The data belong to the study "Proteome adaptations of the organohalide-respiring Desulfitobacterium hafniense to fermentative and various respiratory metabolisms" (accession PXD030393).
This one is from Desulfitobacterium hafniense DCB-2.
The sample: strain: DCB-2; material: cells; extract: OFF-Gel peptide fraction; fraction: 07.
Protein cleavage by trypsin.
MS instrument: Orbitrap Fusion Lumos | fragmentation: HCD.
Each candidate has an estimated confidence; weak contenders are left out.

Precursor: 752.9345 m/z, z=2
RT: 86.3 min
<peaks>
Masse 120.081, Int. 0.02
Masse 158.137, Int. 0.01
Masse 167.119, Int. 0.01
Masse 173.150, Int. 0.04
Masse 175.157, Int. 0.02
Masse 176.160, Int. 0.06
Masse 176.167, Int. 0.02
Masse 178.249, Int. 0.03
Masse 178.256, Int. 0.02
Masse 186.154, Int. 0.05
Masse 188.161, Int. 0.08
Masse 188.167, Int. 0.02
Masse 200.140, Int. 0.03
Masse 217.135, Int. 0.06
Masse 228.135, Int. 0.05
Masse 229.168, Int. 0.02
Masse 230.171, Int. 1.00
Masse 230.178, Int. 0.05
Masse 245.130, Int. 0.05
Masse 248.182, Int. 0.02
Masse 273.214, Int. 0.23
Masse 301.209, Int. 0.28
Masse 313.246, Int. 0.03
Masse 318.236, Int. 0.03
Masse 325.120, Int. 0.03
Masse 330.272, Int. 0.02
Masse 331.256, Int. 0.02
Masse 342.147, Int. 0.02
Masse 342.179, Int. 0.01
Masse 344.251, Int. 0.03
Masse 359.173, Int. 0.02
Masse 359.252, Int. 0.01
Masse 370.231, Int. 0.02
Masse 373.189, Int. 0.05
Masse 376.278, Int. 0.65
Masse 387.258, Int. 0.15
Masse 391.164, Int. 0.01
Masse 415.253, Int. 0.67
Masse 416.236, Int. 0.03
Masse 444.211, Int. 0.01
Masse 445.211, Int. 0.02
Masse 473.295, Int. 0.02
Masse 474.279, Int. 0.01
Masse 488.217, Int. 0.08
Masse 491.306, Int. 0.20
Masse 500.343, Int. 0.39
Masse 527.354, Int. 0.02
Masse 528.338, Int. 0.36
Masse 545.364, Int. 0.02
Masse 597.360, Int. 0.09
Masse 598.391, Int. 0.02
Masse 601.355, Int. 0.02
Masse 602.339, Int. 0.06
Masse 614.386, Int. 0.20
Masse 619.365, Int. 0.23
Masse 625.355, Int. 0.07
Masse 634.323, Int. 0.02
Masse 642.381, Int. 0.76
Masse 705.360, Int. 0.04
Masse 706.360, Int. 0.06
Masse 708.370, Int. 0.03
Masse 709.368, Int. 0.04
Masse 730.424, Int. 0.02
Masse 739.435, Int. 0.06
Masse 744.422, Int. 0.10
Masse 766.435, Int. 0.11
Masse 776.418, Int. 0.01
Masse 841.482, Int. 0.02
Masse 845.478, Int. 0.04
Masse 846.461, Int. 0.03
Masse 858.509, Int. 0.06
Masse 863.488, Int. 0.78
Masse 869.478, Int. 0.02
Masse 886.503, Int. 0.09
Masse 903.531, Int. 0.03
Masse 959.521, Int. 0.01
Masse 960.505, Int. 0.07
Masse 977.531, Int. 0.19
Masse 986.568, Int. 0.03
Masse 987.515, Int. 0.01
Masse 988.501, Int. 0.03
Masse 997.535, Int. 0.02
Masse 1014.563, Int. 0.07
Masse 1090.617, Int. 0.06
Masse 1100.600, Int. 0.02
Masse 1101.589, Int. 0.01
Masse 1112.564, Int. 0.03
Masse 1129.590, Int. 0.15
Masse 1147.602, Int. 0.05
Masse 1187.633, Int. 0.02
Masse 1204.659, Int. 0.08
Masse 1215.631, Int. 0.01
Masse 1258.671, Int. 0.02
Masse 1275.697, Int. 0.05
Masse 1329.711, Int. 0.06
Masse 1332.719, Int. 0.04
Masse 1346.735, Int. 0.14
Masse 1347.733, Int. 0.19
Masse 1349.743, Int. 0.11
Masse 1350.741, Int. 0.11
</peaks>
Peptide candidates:
#1 (tmt)-ANLNPFQDK(tmt) - 0.99
PTMs: a TMT 6/10/11-plex tag on the N-terminus and a TMT 6/10/11-plex tag on K9
Elemental formula: C62[13C]8H111N15[15N]2O19
Mass error: +6.2 ppm
Matched intensity: 80%
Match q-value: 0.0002
Source protein: Extracellular solute-binding protein family 3 (Dhaf_3796, B8FRQ2)
Organism: Desulfitobacterium hafniense
Stretches of unproven order: none
Ions assigned: 376.278 is y1; 491.306 is y2; 619.365 is y3; 766.435 is y4; 863.488 is y5; 977.531 is y6; 1090.617 is y7; 1204.659 is y8; 301.209 is b1; 415.253 is b2; 528.338 is b3; 642.381 is b4; 739.435 is b5; 886.503 is b6; 1014.563 is b7; 1129.590 is b8; 359.252 is y1-NH3; 473.295 is y2-H2O; 474.279 is y2-NH3; 601.355 is y3-H2O; 602.339 is y3-NH3; 845.478 is y5-H2O; 846.461 is y5-NH3; 959.521 is y6-H2O; 960.505 is y6-NH3; 1187.633 is y8-NH3; 625.355 is b4-NH3; 869.478 is b6-NH3; 997.535 is b7-NH3; 1112.564 is b8-NH3; 273.214 is a1; 387.258 is a2; 500.343 is a3; 614.386 is a4; 858.509 is a6; 986.568 is a7; 1101.589 is a8; 744.422 is p-NH3++; 200.140 is int NL-CO; 217.135 is int PF-CO; 228.135 is int NL; 245.130 is int PF; 342.179 is int NLN; 359.173 is int NPF; 373.189 is int PFQ; 391.164 is int FQD; 488.217 is int PFQD; 120.081 is Imm-F; 230.171 is tag ion